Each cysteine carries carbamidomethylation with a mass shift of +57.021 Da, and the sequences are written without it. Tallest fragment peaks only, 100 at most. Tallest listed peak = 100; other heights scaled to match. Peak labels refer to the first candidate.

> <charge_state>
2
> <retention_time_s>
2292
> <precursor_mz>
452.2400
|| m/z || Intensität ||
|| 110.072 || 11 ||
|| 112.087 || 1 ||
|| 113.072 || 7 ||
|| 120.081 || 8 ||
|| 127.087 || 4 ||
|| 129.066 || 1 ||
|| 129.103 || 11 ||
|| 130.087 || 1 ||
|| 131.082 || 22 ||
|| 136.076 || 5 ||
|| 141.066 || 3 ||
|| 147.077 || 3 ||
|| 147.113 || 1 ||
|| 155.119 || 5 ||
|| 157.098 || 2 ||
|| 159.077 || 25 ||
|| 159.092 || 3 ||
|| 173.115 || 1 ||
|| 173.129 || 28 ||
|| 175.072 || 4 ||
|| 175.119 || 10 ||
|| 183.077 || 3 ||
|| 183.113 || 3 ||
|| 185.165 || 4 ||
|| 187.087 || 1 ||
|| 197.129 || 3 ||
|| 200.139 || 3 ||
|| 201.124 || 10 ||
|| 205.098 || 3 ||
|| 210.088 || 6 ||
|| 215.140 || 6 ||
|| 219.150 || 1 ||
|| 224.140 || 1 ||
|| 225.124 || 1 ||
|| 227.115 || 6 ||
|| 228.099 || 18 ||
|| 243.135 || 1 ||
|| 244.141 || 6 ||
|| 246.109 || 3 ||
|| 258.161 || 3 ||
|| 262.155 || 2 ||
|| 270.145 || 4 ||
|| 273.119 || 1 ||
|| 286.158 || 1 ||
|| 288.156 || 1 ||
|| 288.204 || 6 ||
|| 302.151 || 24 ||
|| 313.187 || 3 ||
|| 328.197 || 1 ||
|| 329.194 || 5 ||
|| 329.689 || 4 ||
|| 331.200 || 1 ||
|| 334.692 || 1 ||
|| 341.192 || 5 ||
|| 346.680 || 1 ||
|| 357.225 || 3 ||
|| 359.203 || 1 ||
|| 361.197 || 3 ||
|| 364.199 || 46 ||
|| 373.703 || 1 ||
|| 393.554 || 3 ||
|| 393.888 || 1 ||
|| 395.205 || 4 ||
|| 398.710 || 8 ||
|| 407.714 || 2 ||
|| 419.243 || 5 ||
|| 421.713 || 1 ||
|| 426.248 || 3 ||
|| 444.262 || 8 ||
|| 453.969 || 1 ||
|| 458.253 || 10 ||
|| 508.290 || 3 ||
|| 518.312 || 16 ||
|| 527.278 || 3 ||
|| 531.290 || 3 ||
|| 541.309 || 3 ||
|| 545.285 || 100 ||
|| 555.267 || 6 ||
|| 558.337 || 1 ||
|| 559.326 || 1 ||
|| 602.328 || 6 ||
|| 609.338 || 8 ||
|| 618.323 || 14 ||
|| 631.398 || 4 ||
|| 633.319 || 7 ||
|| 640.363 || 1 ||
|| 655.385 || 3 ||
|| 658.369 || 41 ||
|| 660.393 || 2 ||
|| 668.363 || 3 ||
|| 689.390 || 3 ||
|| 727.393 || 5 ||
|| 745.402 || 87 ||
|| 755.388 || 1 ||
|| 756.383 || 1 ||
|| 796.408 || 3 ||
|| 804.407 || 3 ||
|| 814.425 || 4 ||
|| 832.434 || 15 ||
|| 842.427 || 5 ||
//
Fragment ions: y1 +W 205.098; y2 +P 302.151; y3 +R 458.253; y4 +S 545.285; y5 +L 658.369; y5^2+ 329.689; y6 +S 745.402; y7 +S 832.434; b2 +AS 159.077; b3 +S 246.109; b6 +LSR 602.328; y1-H2O 187.087; y4-H2O 527.278; y5-H2O 640.363; y6-H2O 727.393; y6-H2O^2+ 364.199; y7-H2O 814.425; y7-H2O^2+ 407.714; b2-H2O 141.066; b3-H2O 228.099; b7-H2O^2+ 341.192; a2 131.082; internal-SS-CO 147.077; internal-SL-CO 173.129; internal-SS 175.072; internal-SL-H2O 183.113; internal-SL 201.124; internal-SR 244.141; internal-SSL-H2O 270.145; internal-SSL 288.156; internal-LSR 357.225; Imm-R-NH3 112.087; Imm-W 159.092
Matches:
1. ASSLSRPW [0.99]
Modified residues: none | Calculated monoisotopic mass: 902.4610 Da | Protein match: Pleckstrin homology domain-containing family O member 1 (PLEKHO1, Q53GL0) | Residues: 237-244 | Taxon: Homo sapiens | Precursor neutral mass: 902.465 Da

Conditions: Taxonomy: Homo sapiens. Fragmentation by HCD.